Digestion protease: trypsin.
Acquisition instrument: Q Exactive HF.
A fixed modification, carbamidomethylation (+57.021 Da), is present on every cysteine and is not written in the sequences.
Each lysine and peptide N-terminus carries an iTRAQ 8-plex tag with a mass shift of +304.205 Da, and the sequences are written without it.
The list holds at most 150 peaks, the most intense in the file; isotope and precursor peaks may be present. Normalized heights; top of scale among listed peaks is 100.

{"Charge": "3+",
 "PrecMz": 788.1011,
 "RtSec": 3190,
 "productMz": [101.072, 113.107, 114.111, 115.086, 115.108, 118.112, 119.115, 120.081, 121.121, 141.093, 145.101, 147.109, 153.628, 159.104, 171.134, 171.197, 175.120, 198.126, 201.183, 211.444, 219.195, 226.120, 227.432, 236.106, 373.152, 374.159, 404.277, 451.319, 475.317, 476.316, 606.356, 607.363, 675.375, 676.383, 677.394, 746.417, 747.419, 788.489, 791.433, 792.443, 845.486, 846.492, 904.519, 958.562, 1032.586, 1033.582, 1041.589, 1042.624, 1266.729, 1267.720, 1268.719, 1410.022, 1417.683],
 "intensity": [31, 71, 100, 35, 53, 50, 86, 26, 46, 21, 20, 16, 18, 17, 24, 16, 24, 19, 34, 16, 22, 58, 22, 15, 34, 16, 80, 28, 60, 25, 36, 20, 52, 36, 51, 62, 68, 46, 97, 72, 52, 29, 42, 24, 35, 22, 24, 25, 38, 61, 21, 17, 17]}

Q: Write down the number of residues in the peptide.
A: Residue count: 20.

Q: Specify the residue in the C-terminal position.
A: Arginine (R).

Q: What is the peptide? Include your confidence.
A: VAMANIQPQM(ox)LVAGATSIAR
Match confidence: 99%

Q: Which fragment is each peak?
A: 101.072 -> immonium Q | 113.107 -> reporter | 114.111 -> reporter | 115.108 -> reporter | 118.112 -> reporter | 119.115 -> reporter | 121.121 -> reporter | 175.120 -> y1 | 226.120 -> int QP | 373.152 -> int PQM(ox) | 374.159 -> int PQM(ox) iso1 | 404.277 -> b1 | 475.317 -> b2 | 476.316 -> b2 iso1 | 606.356 -> b3 | 607.363 -> b3 iso1 | 675.375 -> y7 | 676.383 -> y7 iso1 | 677.394 -> b4 | 746.417 -> y8 | 791.433 -> b5 | 792.443 -> b5 iso1 | 845.486 -> y9 | 846.492 -> y9 iso1 | 904.519 -> b6 | 958.562 -> y10 | 1032.586 -> b7 | 1033.582 -> b7 iso1

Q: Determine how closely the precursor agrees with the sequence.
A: The calculated value is m/z 788.1011, and the resulting error is 0.0 ppm.

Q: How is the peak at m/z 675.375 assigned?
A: At m/z 675.375: y7, corresponding to the last 7 residues (GATSIAR), charge 1+.

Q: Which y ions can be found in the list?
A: y1, y7, y8, y9 and y10.

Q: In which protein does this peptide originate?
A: Vinculin (VCL, A0A452DLF4), residues 739 to 758 (not unique: other genes encoding it, 4).